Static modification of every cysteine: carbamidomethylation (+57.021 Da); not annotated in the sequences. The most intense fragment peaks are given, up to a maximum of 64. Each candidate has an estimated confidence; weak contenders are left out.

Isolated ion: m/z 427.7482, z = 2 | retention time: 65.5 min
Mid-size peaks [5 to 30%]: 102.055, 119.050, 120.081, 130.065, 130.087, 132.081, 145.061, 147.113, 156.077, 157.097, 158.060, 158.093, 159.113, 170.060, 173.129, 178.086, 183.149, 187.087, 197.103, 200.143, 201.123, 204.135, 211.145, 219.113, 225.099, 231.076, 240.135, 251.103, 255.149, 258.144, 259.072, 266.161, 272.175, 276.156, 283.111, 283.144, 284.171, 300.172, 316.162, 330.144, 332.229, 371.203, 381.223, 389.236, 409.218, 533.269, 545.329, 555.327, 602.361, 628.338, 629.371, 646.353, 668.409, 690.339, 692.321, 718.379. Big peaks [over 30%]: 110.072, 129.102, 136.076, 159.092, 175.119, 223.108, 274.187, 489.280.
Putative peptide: WLALSHK
Certainty: near certain, 99%
Lower-ranked matches: nothing close
Mods: none | Mass error: +1.0 ppm | Share of listed intensity explained: 28% | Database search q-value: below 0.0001 | Source protein: Type I secretion outer membrane protein, TolC family (L490_0946, A0ABR4RHT0) | Residues: 418-424 | Taxon: Bordetella bronchiseptica | Order taken from the database: L4-S5
Fragment assignments: 159.092 is imm(W); 129.102 is y(1)-H2O; 110.072 is imm(H); 147.113 is y(1); 272.175 is a(2); 130.087 is y(1)-NH3; 555.327 is y(5); 284.171 is y(2); 371.203 is b(3); 668.409 is y(6); 266.161 is y(2)-H2O; 409.218 is int(ALSH); 300.172 is b(2)

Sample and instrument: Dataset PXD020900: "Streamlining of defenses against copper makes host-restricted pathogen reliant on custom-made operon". Taxonomy: Bordetella bronchiseptica. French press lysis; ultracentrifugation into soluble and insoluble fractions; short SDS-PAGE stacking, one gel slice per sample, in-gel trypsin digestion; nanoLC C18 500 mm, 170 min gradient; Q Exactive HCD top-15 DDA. Protease for the digest: trypsin. Mass spectrometer: Q Exactive.